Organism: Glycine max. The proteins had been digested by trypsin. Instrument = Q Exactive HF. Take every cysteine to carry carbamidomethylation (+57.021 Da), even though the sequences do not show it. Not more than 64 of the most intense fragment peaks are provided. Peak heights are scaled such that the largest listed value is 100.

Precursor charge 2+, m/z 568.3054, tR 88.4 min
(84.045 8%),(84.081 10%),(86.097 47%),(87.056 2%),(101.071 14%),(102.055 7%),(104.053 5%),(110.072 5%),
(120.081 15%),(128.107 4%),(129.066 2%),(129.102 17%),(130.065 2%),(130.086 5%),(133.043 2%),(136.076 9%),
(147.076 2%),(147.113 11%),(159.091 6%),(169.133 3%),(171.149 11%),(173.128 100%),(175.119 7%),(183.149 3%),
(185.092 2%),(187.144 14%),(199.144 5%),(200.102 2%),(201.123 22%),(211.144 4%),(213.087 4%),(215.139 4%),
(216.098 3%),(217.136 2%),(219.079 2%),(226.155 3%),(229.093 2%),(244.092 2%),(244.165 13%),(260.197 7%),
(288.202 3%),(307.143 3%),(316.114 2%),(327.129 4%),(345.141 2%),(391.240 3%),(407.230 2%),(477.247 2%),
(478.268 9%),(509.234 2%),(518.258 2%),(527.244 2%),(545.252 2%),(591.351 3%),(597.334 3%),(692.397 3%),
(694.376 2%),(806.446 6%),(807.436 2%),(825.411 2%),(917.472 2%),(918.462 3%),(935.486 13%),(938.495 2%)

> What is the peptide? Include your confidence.
#1 TVENTLSMLK	0.99

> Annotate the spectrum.
84.045  immonium E-H2O
84.081  immonium K-NH3
86.097  immonium L/I
87.056  immonium N
102.055  immonium E
104.053  immonium M
129.102  y1-H2O
130.086  y1-NH3
147.113  y1
173.128  a2
187.144  internal-TL-CO
201.123  b2
215.139  internal-TL
216.098  internal-NT
219.079  internal-SM
244.092  internal-EN
260.197  y2
327.129  internal-ENT-H2O
345.141  internal-ENT
391.240  y3
478.268  y4
527.244  b5-H2O
545.252  b5
591.351  y5
692.397  y6
806.446  y7
917.472  y8-H2O
918.462  y8-NH3
935.486  y8

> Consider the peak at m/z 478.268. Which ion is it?
Assignment for m/z 478.268: y4, i.e. the last 4 residues (SMLK), charge 1+.

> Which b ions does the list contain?
b2 and b5.

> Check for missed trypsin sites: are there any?
It has none.